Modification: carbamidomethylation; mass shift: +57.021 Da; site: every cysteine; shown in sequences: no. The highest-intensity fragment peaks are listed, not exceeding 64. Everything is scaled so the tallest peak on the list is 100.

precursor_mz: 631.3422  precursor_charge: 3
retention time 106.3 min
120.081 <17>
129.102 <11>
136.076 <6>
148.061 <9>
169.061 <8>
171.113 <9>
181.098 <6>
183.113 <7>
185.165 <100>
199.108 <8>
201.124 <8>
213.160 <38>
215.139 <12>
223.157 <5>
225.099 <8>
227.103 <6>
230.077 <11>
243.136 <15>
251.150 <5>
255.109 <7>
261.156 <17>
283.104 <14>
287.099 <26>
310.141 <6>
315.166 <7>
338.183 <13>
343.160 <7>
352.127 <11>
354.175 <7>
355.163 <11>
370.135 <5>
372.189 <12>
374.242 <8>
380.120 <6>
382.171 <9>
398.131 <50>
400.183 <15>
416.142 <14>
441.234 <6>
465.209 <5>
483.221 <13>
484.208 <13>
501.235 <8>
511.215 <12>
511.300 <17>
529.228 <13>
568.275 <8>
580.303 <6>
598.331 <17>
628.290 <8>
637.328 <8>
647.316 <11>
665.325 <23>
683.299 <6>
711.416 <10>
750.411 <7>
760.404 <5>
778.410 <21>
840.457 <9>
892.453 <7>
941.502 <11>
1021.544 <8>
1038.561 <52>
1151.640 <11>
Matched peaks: 129.102 y(1)-H2O, 185.165 a(2), 213.160 b(2), 230.077 internal GGD, 261.156 y(2), 287.099 internal GGGD, 338.183 internal LSH, 343.160 internal GGDI, 374.242 y(3), 441.234 internal LPTE, 511.300 y(4), 598.331 y(5), 628.290 b(7), 665.325 internal PTELSH, 711.416 y(6), 840.457 y(7), 941.502 y(8), 1038.561 y(9), 1151.640 y(10)
First choice: VLEGGGDILPTELSHINK
Estimated confidence: 0.99
Modifications: none
Formula: C83H138N22O28
Precursor error: -0.2 ppm
Share of listed intensity explained: 46%
Protein: Na(+)-translocating NADH-quinone reductase subunit F (nqrF, B4EUT9)
Species: Proteus mirabilis
Residues the ladder does not order: V1-L2, E3-D7, N17-K18

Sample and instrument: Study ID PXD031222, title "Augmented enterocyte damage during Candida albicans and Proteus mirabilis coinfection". The study's record names Candida albicans and Proteus mirabilis HI4320. The sample: strain: HI4320; medium: KBM cell culture medium; treatment: none (unconditioned medium); time: 5 h. The proteins were cleaved with trypsin. Instrument = Q Exactive HF.